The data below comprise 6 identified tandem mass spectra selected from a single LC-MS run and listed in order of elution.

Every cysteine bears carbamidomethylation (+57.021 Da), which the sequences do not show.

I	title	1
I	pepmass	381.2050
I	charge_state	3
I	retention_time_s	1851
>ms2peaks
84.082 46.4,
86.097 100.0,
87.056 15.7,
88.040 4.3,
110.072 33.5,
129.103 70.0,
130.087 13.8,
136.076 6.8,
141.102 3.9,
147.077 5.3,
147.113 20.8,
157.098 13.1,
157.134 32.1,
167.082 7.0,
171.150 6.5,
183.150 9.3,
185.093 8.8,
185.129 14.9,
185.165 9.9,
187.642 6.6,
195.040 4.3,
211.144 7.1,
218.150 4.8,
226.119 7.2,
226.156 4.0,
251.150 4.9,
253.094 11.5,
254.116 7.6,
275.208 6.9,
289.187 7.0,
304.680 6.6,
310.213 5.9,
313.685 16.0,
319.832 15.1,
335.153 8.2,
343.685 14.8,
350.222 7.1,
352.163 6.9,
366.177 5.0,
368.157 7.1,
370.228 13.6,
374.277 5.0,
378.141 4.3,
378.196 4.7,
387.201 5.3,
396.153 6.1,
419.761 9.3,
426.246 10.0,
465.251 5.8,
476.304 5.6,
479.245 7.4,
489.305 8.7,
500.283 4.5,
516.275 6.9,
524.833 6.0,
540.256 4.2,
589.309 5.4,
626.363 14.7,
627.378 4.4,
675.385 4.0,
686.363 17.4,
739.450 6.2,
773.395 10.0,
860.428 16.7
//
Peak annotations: y1 +K at 147.113, y2 +A at 218.150, y3 +A at 289.187, y4 +H at 426.246, y5 +Y at 589.309, y6 +P at 686.363, y6^2+ at 343.685, y7 +S at 773.395, y7^2+ at 387.201, y8 +S at 860.428, y9^2+ +P at 479.245, y9^3+ at 319.832, b2 +IA at 185.129, y1-H2O at 129.103, y1-NH3 at 130.087, y7-H2O^2+ at 378.196, a2 at 157.134, internal-PS-CO at 157.098, internal-PS-H2O at 167.082, internal-PS at 185.093, internal-PYHAA at 540.256, imm(K-NH3) at 84.082, imm(L/I) at 86.097, imm(H) at 110.072, imm(Y) at 136.076
Peptide matches:
  IAPSSPYHAAK - 99%
PTMs: none | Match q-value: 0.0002 | Measured neutral mass: 1140.593 Da
Likely co-fragmented peptide: NGGDKPLVIHDVKK [z=4] - y2 at 275.208, y3 at 374.277, y4 at 489.305, y5 at 626.363, y6 at 739.450

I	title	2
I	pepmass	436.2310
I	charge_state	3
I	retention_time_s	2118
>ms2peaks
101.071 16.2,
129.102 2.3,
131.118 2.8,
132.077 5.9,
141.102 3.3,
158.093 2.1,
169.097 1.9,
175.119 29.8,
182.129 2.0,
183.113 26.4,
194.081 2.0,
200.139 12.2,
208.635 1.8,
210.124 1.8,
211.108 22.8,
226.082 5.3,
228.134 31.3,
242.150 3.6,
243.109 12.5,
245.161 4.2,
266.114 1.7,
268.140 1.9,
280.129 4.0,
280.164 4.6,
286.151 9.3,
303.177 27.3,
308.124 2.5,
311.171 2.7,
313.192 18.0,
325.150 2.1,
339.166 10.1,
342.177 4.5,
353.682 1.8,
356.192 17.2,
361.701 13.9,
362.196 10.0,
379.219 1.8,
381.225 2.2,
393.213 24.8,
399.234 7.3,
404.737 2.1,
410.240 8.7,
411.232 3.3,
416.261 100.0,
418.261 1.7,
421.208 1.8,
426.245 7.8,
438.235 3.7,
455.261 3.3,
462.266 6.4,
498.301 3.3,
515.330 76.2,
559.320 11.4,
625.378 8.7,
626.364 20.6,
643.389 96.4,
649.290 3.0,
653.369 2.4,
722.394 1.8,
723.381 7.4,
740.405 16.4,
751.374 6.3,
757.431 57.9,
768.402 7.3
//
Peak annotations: y1 +R at 175.119, y4 +STV at 462.266, y5 +P at 559.320, y5^2+ at 280.164, b6 at 649.290, b6^2+ at 325.150, y1-NH3 at 158.093
Peptide matches:
  NGKYEGVPSTVR - 90%
PTMs: none | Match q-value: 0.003 | Measured neutral mass: 1305.671 Da
Likely co-fragmented peptide: LNQVLQR [z=2] - b2 at 228.134, y2 at 303.177, b3 at 356.192, y3 at 416.261, b4 at 455.261, y4 at 515.330, y5 at 643.389, y6 at 757.431

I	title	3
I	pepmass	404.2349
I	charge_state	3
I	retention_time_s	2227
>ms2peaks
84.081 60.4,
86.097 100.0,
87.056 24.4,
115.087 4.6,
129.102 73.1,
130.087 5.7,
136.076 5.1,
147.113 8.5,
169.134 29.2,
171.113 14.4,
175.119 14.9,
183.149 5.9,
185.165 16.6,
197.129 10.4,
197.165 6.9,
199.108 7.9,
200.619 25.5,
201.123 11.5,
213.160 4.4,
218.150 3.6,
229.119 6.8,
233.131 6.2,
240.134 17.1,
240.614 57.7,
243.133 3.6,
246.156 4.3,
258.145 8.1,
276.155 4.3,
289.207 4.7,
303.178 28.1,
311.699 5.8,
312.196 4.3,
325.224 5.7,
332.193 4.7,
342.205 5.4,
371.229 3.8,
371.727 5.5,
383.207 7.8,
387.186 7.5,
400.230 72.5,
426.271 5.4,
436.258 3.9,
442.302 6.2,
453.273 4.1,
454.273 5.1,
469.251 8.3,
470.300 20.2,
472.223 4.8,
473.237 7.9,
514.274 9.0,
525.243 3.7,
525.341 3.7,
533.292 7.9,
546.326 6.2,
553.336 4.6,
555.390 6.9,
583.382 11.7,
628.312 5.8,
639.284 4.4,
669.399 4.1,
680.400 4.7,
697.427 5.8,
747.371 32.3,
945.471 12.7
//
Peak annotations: y1 +R at 175.119, y2 +A at 246.156, y3 +G at 303.178, y4 +P at 400.230, y4^2+ at 200.619, y5 +N at 514.274, y6 +N at 628.312, b3 +KIE at 371.229, b4 +V at 470.300, b5 +I at 583.382, b6 +N at 697.427, y4-NH3 at 383.207, y10-NH3^2+ at 533.292, b4-NH3 at 453.273, b6-NH3 at 680.400, a4 at 442.302, a5 at 555.390, internal-IEV at 342.205, imm(K-NH3) at 84.081, imm(L/I) at 86.097, imm(N) at 87.056
Peptide matches:
  KIEVINNPGAR - 98%
PTMs: none | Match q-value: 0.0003 | Measured neutral mass: 1209.683 Da

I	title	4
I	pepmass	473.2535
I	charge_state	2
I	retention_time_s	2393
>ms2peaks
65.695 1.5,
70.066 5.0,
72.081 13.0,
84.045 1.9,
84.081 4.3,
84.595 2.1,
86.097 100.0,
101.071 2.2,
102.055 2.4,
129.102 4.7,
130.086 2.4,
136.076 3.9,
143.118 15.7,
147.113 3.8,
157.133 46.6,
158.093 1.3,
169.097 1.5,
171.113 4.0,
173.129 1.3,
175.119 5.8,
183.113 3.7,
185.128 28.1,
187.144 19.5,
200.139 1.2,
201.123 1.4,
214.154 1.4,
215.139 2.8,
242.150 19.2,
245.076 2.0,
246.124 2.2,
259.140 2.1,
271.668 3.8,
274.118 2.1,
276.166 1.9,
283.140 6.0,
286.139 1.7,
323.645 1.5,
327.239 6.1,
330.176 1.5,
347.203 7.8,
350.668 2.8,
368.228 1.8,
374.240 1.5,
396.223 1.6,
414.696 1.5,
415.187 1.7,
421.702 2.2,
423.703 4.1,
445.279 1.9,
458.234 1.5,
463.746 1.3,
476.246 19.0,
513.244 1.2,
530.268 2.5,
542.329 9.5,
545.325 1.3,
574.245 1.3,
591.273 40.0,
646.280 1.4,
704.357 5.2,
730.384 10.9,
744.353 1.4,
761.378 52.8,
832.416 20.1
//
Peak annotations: y1 +R at 175.119, y2 +T at 276.166, y3 +A at 347.203, y4 +E at 476.246, y5 +D at 591.273, y6 +I at 704.357, y7 +G at 761.378, y8 +A at 832.416, b2 +LA at 185.128, b3 +G at 242.150, y1-NH3 at 158.093, y2-NH3 at 259.140, y3-NH3 at 330.176, y4-H2O at 458.234, y5-NH3 at 574.245, y7-NH3 at 744.353, a2 at 157.133, a3 at 214.154, internal-GI-CO at 143.118, internal-GI at 171.113, internal-DE at 245.076, internal-GID at 286.139, imm(E-H2O) at 84.045, imm(L/I) at 86.097, imm(E) at 102.055
Peptide matches:
  LAGIDEATR - 99%
PTMs: none | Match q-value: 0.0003 | Measured neutral mass: 944.492 Da

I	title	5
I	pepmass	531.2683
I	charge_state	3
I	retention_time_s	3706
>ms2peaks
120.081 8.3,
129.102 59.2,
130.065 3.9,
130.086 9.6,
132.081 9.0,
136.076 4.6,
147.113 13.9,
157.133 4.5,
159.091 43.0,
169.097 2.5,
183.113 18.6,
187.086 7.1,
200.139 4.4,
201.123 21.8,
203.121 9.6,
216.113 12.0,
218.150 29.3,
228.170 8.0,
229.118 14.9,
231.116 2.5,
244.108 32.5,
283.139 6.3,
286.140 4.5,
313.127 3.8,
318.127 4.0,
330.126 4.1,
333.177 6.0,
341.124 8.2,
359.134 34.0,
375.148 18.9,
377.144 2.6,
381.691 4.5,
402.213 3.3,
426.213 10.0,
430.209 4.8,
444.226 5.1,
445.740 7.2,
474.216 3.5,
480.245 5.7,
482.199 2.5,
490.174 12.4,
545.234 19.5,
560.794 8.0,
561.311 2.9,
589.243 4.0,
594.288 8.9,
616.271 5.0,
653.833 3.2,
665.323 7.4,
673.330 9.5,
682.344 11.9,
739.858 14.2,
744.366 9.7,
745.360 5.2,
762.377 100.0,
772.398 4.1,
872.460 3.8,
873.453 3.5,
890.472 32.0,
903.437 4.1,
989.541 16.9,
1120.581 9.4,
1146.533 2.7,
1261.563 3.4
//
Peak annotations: y1 +K at 147.113, y2 +A at 218.150, y3 +D at 333.177, y4 +F at 480.245, y5 +N at 594.288, y6 +A at 665.323, y7 +P at 762.377, y7^2+ at 381.691, y8 +K at 890.472, y8^2+ at 445.740, y9 +V at 989.541, y10 +M at 1120.581, y10^2+ at 560.794, y11^2+ +W at 653.833, y12^2+ +G at 682.344, y13^2+ +D at 739.858, b2 +LD at 229.118, b3 +G at 286.140, y1-H2O at 129.102, y1-NH3 at 130.086, y2-H2O at 200.139, y7-H2O at 744.366, y8-H2O at 872.460, y8-NH3 at 873.453, a2 at 201.123, internal-PA at 169.097, internal-MV-CO at 203.121, internal-GW-CO at 216.113, internal-VK at 228.170, internal-MV at 231.116, internal-GW at 244.108, internal-PAN at 283.139, internal-WM at 318.127, internal-DGW at 359.134, internal-GWM at 375.148, internal-NFD at 377.144, internal-PANF at 430.209, internal-GWMV at 474.216, internal-DGWM at 490.174, internal-PANFD at 545.234, internal-PANFDA at 616.271, imm(F) at 120.081, imm(W) at 159.091
Peptide matches:
  LDGWMVKPANFDAK - 99%
PTMs: none | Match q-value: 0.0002 | Measured neutral mass: 1590.783 Da

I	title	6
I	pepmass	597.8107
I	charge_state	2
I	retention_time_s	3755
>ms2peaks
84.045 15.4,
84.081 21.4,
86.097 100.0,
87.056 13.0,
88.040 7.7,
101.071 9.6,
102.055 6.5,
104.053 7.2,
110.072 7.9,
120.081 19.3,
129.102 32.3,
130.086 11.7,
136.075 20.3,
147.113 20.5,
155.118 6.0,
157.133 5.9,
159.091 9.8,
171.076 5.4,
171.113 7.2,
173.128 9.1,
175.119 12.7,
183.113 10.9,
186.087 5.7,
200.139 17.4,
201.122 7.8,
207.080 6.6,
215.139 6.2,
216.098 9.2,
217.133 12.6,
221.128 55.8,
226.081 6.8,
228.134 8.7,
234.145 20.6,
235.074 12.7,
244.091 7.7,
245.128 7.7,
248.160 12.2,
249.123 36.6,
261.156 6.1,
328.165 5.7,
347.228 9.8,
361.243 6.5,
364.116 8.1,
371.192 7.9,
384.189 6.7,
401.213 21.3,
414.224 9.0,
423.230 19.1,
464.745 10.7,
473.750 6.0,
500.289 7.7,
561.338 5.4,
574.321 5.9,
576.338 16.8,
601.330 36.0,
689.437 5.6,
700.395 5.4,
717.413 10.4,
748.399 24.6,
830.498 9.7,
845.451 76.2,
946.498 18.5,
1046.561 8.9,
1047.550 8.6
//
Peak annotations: y1 +R at 175.119, y3 +PE at 401.213, y5 +TV at 601.330, y6 +F at 748.399, y7 +P at 845.451, y7^2+ at 423.230, y8 +T at 946.498, y8^2+ at 473.750, b2 +TF at 249.123, y3-NH3 at 384.189, y7-H2O^2+ at 414.224, y8-H2O^2+ at 464.745, a2 at 221.128, imm(E-H2O) at 84.045, imm(E) at 102.055, imm(F) at 120.081
Peptide matches:
  TFTPFTVPER - 99%
PTMs: none | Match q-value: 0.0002 | Measured neutral mass: 1193.607 Da

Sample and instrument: The analysed material came from Segatella baroniae B14. Sample conditions: strain: B14; material: cells; medium: M2-B. Proteolysis was carried out with trypsin. MS2 spectra: HCD, acquired on Q Exactive HF.